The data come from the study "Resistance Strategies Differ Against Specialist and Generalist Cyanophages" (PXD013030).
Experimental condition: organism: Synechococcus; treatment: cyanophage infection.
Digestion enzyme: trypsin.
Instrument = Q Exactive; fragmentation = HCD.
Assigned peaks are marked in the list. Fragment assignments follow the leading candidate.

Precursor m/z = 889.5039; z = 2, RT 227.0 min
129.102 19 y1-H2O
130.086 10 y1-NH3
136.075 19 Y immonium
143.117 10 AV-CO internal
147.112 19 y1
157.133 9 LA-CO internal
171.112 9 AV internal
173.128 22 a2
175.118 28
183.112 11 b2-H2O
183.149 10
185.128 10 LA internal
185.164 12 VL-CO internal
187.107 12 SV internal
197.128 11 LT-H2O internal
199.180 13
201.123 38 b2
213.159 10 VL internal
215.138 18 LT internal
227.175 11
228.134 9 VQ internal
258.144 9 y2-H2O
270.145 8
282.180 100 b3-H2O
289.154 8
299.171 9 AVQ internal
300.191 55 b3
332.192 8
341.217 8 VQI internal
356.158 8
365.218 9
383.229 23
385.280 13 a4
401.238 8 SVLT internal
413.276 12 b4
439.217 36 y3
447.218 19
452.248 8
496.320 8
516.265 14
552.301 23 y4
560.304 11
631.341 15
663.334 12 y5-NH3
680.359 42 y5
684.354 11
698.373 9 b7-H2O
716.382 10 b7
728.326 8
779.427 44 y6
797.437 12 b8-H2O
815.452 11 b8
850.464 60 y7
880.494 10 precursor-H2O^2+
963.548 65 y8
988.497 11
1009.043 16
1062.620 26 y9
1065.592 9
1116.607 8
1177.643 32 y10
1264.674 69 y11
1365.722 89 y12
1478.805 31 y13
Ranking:
1. LSVLTSDVLAVQIYEK (confident)
Chemical formula: C81H136N18O26; Calculated mass: 1776.9873 Da; Matched intensity: 80%; Cleavages seen: 13 of 15; Precursor neutral mass: 1776.993 Da